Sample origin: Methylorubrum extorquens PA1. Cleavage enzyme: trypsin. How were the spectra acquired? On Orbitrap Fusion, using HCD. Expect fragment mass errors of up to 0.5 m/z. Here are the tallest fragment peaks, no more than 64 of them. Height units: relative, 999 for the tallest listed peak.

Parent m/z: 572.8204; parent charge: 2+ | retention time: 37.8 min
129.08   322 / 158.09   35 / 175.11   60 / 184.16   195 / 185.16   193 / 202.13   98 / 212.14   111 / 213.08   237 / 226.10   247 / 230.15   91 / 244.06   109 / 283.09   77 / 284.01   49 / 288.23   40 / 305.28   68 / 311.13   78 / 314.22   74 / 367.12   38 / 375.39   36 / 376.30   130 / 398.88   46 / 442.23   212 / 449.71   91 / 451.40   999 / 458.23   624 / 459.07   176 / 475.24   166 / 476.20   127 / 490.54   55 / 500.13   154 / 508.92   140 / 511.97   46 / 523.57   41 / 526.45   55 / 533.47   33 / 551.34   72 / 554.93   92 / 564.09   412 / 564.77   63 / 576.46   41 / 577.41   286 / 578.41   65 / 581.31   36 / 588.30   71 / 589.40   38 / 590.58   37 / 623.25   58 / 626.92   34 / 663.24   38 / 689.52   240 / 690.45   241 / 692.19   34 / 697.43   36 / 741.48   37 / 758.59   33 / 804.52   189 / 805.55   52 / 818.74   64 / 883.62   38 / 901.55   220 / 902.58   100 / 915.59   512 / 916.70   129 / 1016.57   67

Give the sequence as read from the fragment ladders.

Precursor m/z = 572.8204, charge = 2+, neutral mass = 1143.626 Da.

Stepping through the y ions from the C-terminus, beginning from water plus a proton (19.018):
y1 175.11: +156.09 = R
y2 288.23: +113.12 = L/I
y3 375.39: +87.16 = S
y5 577.41: +202.02 = a gap (could be A + M, or D + S, or T + T, in either order)
y6 690.45: +113.04 = L/I
y8 915.59: +225.14 = a gap (could be K/Q + P, in either order)
y9 1016.57: +100.98 = T
Step from the final y ion to the whole peptide (MH+): 128.06 = K/Q

What the steps support is (K/Q)T<gap 225.14>L<gap 202.02>SLR; they leave the rest open. Mass does not tell L from I, so L stands for either.

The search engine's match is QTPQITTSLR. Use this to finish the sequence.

- PQ: calculated 225.111, observed 225.14
- TT: calculated 202.095, observed 202.02
Its calculated mass is 1143.625 Da, and the precursor gives 1143.626.

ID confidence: secure, 99%
Peak labels: 158.09 [y1-NH3], 175.11 [y1], 202.13 [a2], 212.14 [b2-H2O], 213.08 [b2-NH3], 230.15 [b2], 288.23 [y2], 375.39 [y3], 458.23 [y8(2+)], 508.92 [y9(2+)], 551.34 [b5-NH3], 564.09 [prec-H2O(2+)], 577.41 [y5], 578.41 [y5+i], 690.45 [y6], 915.59 [y8], 916.70 [y8+i], 1016.57 [y9]